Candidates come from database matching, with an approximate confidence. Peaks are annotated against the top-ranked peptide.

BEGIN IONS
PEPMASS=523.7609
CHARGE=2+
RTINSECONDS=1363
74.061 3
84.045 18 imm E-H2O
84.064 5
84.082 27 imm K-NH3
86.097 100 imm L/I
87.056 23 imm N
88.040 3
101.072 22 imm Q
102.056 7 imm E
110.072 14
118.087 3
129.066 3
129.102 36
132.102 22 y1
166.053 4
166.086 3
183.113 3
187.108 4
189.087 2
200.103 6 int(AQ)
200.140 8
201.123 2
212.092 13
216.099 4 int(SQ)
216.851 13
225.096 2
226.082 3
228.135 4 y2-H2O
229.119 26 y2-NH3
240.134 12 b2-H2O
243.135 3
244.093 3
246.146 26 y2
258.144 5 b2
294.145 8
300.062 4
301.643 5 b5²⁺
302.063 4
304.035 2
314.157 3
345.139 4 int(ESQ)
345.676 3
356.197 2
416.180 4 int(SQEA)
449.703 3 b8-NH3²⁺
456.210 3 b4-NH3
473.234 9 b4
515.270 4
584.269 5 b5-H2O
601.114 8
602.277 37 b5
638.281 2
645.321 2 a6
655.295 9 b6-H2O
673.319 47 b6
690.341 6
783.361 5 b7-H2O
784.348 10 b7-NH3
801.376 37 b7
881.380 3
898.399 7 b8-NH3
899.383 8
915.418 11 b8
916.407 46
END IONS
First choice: KESQEAQNI (0.99)
Modified residues: none
Formula: C42H71N13O18
Calculated mass: 1045.5040 Da
Bond coverage: 6 of 8
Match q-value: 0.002
Neutral mass: 1045.507 Da
Order not shown by the fragments: K1-E2, S3-Q4

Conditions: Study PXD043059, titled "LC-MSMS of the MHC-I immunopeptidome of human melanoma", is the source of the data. In terms of species, the sample is from Homo sapiens. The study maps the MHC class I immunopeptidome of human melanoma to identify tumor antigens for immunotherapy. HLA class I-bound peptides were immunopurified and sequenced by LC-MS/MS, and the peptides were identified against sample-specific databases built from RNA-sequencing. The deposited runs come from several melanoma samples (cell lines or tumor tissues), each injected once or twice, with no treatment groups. No enzymatic digestion preceded the measurement of these peptides. MS instrument: orbitrap.